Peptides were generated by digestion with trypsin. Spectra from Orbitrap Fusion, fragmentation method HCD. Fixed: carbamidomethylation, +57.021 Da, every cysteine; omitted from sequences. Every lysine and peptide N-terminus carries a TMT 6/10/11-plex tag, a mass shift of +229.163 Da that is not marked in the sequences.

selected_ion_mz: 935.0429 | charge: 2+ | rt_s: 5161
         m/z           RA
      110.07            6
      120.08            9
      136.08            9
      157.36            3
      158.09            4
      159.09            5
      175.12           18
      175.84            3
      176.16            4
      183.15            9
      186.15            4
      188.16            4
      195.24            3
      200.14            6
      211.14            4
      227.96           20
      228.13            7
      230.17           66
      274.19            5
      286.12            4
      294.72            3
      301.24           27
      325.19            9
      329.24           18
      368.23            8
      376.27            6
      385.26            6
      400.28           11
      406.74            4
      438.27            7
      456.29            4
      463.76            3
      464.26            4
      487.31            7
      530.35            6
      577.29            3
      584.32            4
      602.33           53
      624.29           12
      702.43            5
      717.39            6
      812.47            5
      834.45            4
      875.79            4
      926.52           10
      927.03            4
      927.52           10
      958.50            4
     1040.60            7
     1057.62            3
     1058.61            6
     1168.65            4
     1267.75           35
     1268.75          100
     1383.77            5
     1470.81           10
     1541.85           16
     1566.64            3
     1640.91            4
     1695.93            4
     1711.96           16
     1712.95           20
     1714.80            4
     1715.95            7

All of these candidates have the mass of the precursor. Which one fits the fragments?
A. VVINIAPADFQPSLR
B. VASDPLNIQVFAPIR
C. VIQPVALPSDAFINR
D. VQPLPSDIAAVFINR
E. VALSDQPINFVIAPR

It's B: VASDPLNIQVFAPIR.

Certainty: near certain, 99%
What each peak is: 120.08 [immonium F] | 158.09 [y1-NH3] | 175.12 [y1] | 230.17 [cleaved tag] | 301.24 [a1] | 325.19 [internal PLN] | 329.24 [b1] | 368.23 [y3-NH3] | 385.26 [y3] | 400.28 [b2] | 438.27 [internal PLNI] | 456.29 [y4] | 487.31 [b3] | 584.32 [b4-H2O] | 602.33 [b4] | 702.43 [y6] | 812.47 [b6] | 926.52 [b7] | 927.52 [b7 13C] | 1057.62 [y9] | 1267.75 [y11]